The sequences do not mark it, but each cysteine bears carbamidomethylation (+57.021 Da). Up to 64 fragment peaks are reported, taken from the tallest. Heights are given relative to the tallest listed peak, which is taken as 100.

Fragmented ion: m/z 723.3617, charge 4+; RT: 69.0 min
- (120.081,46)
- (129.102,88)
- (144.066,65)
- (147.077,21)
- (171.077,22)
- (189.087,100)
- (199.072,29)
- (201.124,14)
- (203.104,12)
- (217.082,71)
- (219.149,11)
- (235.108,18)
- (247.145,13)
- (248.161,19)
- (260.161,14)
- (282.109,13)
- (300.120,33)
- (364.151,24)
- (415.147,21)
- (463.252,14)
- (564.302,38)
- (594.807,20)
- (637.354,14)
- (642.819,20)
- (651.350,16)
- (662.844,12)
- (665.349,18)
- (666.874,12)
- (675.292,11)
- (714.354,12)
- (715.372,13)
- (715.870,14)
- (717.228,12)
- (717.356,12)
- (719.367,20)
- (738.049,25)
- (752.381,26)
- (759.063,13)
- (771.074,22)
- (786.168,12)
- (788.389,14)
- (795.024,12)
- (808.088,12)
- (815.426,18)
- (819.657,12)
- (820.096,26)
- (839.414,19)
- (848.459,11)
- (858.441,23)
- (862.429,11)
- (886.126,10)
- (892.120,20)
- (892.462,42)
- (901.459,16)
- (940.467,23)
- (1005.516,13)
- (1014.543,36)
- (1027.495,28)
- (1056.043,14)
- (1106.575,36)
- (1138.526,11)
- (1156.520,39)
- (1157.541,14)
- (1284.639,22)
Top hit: DTTDFVTTEKQNLIKESTSSTTSQTK [99%]
PTMs: none; Calculated monoisotopic mass: 2889.4091 Da; Mass error: +3.0 ppm; Share of listed intensity explained: 63%; Protein: Titin isoform X1 (LOC113495447, A0A7E5VNR1); Order not shown by the fragments: D1-T2, E9-K10, Q11-I14, K15-E16, S23-Q24, T25-K26
What each peak is: 248.16 [y2], 463.25 [y4], 564.30 [y5], 665.35 [y6], 752.38 [y7], 839.41 [y8], 940.47 [y9], 1027.50 [y10], 1284.64 [y12], 642.82 [y12^2+], 1005.52 [y18^2+], 1056.04 [y19^2+], 1106.58 [y20^2+], 738.05 [y20^3+], 771.07 [y21^3+], 820.10 [y22^3+], 858.44 [y23^3+], 892.12 [y24^3+], 217.08 [b2], 1138.53 [b10], 129.10 [y1-H2O], 199.07 [b2-H2O], 300.12 [b3-H2O], 415.15 [b4-H2O], 189.09 [a2], 201.12 [internal VT], 203.10 [internal TT], 219.15 [internal FV-CO], 247.15 [internal FV], 364.15 [internal TDF], 120.08 [immonium F], 892.46 [y24^3+ isotope]

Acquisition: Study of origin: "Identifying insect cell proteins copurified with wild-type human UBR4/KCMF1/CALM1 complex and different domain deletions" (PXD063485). The sample was sourced from Trichoplusia ni. Protein cleavage by Asp-N. The peptide ions were fragmented by HCD; the mass spectrometer was Orbitrap Exploris 480.